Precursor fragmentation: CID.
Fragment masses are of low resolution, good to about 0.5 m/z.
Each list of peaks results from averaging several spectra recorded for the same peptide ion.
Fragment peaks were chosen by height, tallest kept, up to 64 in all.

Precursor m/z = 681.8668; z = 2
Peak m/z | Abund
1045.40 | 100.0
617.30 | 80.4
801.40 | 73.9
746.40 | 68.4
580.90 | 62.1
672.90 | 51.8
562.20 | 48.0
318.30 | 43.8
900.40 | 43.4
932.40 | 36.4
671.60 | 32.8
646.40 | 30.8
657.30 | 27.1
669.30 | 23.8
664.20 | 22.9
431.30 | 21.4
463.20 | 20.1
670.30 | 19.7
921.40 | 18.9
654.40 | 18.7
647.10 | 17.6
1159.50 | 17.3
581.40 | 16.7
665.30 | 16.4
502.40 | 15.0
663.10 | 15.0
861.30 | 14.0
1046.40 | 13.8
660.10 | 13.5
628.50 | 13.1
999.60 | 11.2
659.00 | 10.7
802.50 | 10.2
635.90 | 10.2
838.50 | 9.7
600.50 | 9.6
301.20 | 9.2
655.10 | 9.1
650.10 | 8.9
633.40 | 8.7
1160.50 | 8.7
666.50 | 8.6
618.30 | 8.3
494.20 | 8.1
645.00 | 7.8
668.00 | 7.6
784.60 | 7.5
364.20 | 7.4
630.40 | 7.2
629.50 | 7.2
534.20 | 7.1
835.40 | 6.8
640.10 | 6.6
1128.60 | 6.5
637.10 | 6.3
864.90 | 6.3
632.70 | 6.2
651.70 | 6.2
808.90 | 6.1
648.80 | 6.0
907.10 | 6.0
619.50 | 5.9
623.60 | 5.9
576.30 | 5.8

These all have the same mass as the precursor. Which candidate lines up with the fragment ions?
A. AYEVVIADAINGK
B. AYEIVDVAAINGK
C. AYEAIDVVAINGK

A - AYEVVIADAINGK.

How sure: 99%
Peaks accounted for: b10 at 1045.40 | y6 at 617.30 | y8 at 801.40 | b7 at 746.40 | p-H2O^2 at 672.90 | b5 at 562.20 | y3 at 318.30 | y9 at 900.40 | b9 at 932.40 | y12^2 at 646.40 | b6-H2O at 657.30 | y4 at 431.30 | b4 at 463.20 | b11 at 1159.50 | y5 at 502.40 | b8 at 861.30 | b10 iso1 at 1046.40 | y10 at 999.60 | y8 iso1 at 802.50 | b11 iso1 at 1160.50 | y6 iso1 at 618.30 | b3 at 364.20 | a5 at 534.20 | y11 at 1128.60